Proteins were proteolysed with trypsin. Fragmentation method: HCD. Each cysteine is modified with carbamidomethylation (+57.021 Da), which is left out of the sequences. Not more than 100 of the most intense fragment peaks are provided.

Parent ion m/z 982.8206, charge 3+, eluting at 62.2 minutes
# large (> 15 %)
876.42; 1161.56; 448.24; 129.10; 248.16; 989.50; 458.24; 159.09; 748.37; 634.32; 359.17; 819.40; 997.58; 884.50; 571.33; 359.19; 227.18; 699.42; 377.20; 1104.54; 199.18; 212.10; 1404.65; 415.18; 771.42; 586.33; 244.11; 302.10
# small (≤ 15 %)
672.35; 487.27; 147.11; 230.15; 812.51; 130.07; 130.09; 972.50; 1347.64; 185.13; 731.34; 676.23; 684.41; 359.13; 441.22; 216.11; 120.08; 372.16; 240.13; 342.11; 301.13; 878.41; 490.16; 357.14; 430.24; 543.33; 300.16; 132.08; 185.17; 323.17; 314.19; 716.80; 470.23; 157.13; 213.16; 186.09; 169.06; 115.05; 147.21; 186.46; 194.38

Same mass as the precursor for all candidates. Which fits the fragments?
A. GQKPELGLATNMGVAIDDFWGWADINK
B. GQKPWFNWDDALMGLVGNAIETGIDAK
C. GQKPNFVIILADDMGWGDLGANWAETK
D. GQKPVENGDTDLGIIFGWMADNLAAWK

Pick C, GQKPNFVIILADDMGWGDLGANWAETK.

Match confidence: 99%
Peaks accounted for:
y8: 876.42
y11: 1161.56
y4: 448.24
y1-H2O: 129.10
y2: 248.16
y9: 989.50
internal PNFV: 458.24
imm(W): 159.09
y6: 748.37
y5: 634.32
internal PNF: 359.17
y7: 819.40
b9: 997.58
b8: 884.50
internal PNFVI: 571.33
y3-H2O: 359.19
internal II: 227.18
y3: 377.20
y10: 1104.54
internal II-CO: 199.18
internal PN: 212.10
y13: 1404.65
internal LADD: 415.18
b7: 771.42
internal GW: 244.11
internal ADD: 302.10
b6: 672.35
internal KPNF: 487.27
y1: 147.11
y2-H2O: 230.15
y1-NH3: 130.09
y9-NH3: 972.50
y12: 1347.64
internal LA: 185.13
y6-NH3: 731.34
internal PNFVII: 684.41
internal WGD: 359.13
y4-NH3++: 216.11
imm(F): 120.08
internal NW: 301.13
internal LAD: 300.16
internal VI-CO: 185.17
b3: 314.19
internal LA-CO: 157.13
internal VI: 213.16
b2: 186.09
b2-NH3: 169.06